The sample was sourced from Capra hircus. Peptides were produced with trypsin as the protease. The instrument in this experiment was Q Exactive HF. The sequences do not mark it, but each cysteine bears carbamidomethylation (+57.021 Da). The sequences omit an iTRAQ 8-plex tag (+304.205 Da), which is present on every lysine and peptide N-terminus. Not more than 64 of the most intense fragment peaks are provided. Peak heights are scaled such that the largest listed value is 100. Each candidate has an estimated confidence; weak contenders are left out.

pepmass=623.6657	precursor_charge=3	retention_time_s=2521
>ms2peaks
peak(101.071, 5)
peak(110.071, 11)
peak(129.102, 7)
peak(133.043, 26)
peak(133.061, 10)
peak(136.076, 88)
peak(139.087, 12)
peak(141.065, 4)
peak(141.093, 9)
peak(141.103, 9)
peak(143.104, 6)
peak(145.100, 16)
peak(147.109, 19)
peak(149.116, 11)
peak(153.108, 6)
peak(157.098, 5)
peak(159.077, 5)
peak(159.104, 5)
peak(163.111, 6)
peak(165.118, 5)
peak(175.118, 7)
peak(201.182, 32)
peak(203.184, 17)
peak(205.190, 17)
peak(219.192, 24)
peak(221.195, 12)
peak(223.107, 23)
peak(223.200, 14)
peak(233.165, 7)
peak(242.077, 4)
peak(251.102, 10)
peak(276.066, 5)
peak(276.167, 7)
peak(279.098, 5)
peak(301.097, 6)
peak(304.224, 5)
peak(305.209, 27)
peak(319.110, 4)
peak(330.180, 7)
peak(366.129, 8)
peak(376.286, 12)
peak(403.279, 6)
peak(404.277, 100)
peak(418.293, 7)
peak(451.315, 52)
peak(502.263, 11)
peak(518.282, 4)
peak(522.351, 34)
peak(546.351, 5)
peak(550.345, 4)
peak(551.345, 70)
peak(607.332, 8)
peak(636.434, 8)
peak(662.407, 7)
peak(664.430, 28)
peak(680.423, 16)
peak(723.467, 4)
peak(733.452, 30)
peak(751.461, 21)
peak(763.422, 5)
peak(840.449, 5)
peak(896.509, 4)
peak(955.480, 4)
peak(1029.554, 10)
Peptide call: VFLSYDCGTAK, 0.90
Formula: C70[13C]14H133N19[15N]2O24S
Theoretical neutral mass: 1867.9963 Da
Intensity explained: 63%
Bond coverage: 9 of 10
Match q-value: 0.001
Observed mass: 1867.975 Da
Order not fixed by the main ion series: G8-T9
Peak labels: 133.04 = imm C(cam) | 136.08 = imm Y | 141.07 = int GT-H2O | 159.08 = int GT | 223.11 = int SY-CO | 251.10 = int SY | 279.10 = int YD | 305.21 = cleaved tag | 366.13 = int SYD | 376.29 = a1 | 404.28 = b1 | 451.32 = y1 | 522.35 = y2 | 551.35 = b2 | 636.43 = a3 | 662.41 = y4-H2O | 664.43 = b3 | 680.42 = y4 | 723.47 = a4 | 733.45 = b4-H2O | 751.46 = b4 | 840.45 = y5 | 896.51 = b5-H2O | 955.48 = y6 | 1029.55 = b6